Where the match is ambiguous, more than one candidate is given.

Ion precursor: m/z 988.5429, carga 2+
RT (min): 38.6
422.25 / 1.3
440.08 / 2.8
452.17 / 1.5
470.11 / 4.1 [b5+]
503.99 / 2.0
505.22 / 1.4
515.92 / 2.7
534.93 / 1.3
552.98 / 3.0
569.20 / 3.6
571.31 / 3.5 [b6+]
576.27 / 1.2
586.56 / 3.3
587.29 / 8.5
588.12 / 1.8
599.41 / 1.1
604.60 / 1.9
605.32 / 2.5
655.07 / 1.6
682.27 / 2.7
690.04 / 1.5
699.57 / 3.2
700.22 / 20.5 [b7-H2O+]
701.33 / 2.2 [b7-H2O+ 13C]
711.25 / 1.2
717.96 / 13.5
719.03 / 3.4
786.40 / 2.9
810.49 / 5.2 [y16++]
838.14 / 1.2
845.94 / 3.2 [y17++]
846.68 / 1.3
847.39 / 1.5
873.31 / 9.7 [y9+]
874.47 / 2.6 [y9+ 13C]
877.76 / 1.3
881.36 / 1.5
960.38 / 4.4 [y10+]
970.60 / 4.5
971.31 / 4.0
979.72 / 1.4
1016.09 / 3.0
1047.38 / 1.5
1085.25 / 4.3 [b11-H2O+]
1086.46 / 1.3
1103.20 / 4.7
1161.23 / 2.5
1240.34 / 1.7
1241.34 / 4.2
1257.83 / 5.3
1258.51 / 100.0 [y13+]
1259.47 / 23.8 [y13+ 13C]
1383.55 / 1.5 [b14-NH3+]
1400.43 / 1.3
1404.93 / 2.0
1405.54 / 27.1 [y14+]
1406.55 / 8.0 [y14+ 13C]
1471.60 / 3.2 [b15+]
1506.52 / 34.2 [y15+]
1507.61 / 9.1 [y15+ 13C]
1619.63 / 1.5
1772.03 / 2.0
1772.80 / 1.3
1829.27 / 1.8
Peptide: LTAAITFPNSSPSLASTLGK, probability 99%
Theoretical neutral mass: 1975.0626 Da
Precursor mass error: +4.4 ppm
Share of listed intensity explained: 69%
Bond coverage: 8 of 19
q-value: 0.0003
Taxon: Akkermansia muciniphila
Neutral mass: 1975.071 Da
Order not fixed by the main ion series: L1-A3, P8-S10, P12-A15, S16-K20

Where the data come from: Sample: Akkermansia muciniphila ATCC BAA-835. The study asks whether Akkermansia muciniphila can grow on human milk and degrade human milk oligosaccharides using its mucin-degrading enzymes. Label-free proteomics compared cells grown in basal medium with purified mucin (15 h) against cells grown with 10% human milk (48 h), with 4 biological replicates each and each gel lane cut into three slices. Peptides were produced with trypsin as the protease. Data were collected with CID fragmentation on LTQ Orbitrap. Fragment m/z values are accurate only to about 0.5.